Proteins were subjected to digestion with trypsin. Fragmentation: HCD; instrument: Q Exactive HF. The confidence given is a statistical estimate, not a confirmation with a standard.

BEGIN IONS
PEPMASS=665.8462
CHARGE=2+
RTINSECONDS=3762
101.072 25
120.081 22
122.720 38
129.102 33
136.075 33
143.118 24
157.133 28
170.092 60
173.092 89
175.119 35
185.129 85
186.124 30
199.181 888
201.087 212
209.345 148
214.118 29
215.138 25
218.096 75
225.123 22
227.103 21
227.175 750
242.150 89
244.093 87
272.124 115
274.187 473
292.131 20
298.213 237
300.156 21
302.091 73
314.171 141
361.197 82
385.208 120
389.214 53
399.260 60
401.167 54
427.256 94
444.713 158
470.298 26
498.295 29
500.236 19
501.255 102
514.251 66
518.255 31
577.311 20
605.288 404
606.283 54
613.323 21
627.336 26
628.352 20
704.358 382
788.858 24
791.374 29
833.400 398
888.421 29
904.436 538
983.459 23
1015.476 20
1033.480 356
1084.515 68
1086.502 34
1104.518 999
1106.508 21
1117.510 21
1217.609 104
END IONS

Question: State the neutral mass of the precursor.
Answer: Neutral mass = 2 × (m/z − 1.00728) = 1329.678 Da.

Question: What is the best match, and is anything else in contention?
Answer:
1) ILAEAEVSEDVR | confident, 99%

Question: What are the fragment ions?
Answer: {"157.133": "internal LA-CO", "173.092": "internal AE-CO", "175.119": "y1", "185.129": "internal LA", "199.181": "a2", "201.087": "internal AE", "227.175": "b2", "272.124": "internal AEA", "274.187": "y2", "298.213": "b3", "300.156": "internal AEV", "314.171": "internal LAE", "385.208": "internal LAEA", "389.214": "y3", "399.260": "a4", "401.167": "internal AEAE", "427.256": "b4", "470.298": "a5", "498.295": "b5", "518.255": "y4", "605.288": "y5", "627.336": "b6", "704.358": "y6", "833.400": "y7", "904.436": "y8", "1015.476": "y9-H2O", "1033.480": "y9", "1086.502": "y10-H2O", "1104.518": "y10", "1217.609": "y11"}